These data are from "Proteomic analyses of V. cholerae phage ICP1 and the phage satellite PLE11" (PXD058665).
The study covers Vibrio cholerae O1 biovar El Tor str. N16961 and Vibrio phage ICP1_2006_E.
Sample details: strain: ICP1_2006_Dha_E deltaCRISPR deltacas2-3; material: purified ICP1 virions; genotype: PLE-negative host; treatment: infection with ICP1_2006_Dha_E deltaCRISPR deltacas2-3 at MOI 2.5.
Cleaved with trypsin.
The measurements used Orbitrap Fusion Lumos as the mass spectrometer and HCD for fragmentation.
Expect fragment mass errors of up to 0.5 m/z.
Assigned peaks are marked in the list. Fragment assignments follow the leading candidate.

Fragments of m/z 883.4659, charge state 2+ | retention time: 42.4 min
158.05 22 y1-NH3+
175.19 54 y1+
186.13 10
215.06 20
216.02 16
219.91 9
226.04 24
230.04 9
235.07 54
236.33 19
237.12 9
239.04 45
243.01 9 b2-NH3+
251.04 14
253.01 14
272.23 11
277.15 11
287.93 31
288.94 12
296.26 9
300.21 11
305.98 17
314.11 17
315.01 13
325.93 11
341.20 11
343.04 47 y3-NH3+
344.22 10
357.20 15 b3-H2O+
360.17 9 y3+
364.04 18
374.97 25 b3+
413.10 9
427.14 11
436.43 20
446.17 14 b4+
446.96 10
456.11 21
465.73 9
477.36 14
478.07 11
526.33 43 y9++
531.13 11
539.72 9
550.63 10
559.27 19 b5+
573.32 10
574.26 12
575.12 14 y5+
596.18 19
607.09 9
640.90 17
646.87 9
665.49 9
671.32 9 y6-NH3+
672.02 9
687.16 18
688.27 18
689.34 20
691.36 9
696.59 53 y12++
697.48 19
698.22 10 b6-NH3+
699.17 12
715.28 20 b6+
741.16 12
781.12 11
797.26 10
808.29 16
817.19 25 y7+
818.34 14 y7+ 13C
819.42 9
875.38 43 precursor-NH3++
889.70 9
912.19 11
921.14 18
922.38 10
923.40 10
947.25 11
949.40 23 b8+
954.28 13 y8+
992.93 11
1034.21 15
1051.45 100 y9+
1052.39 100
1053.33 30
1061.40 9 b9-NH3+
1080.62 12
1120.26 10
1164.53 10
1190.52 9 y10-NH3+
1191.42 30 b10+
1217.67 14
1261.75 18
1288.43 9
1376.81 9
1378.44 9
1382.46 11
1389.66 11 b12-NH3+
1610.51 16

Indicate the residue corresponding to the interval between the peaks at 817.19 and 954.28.
The residue matching the gap of 137.09 is histidine (H), residue mass 137.06.

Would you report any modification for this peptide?
No, there is none to report.

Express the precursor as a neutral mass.
The m/z less the proton mass (1.00728), all multiplied by 2, is 1764.917 Da.

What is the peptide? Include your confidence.
1. MKDALRPHELSQGQR - very high, 99%

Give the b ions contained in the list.
b3, b4, b5, b6, b8 and b10.

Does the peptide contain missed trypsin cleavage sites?
After K2; 1 in total.

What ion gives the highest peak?
The identity of the m/z 1051.45 peak is y9+: the last 9 residues (PHELSQGQR), charge 1+.

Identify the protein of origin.
Uncharacterized protein ORF127 (ORF127, F1D1F0, Vibrio phage), residues 46 to 60.